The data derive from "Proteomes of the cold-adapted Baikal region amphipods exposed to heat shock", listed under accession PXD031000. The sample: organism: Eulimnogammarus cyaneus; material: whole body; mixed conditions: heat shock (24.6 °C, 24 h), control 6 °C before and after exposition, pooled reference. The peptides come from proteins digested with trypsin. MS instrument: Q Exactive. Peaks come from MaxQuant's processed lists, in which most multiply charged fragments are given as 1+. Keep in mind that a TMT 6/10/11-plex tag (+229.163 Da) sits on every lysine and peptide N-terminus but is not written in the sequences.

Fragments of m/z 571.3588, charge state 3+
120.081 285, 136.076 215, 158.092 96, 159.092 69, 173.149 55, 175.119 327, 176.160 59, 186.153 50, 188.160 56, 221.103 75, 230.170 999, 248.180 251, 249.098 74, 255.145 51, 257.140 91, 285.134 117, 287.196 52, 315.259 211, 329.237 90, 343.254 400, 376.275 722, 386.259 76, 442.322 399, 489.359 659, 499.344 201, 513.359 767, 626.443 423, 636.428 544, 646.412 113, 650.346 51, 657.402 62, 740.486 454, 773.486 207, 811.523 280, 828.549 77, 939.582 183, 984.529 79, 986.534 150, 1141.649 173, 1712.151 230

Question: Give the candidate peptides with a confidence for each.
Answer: IVALNAQHFLK
Probability: 99%

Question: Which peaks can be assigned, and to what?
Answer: y1 = 376.275 | y2 = 489.359 | y3 = 636.428 | y4 = 773.486 | b1 = 343.254 | b2 = 442.322 | b3 = 513.359 | b4 = 626.443 | b5 = 740.486 | b6 = 811.523 | b7 = 939.582 | a1 = 315.259 | int HF-CO = 257.140 | int HF = 285.134 | imm F = 120.081 | cleaved tag = 230.170

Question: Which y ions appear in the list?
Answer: y1, y2, y3 and y4.

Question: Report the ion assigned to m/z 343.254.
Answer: m/z 343.254 is b1: the first residue (I), charge 1+.

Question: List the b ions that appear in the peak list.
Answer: b1, b2, b3, b4, b5, b6 and b7.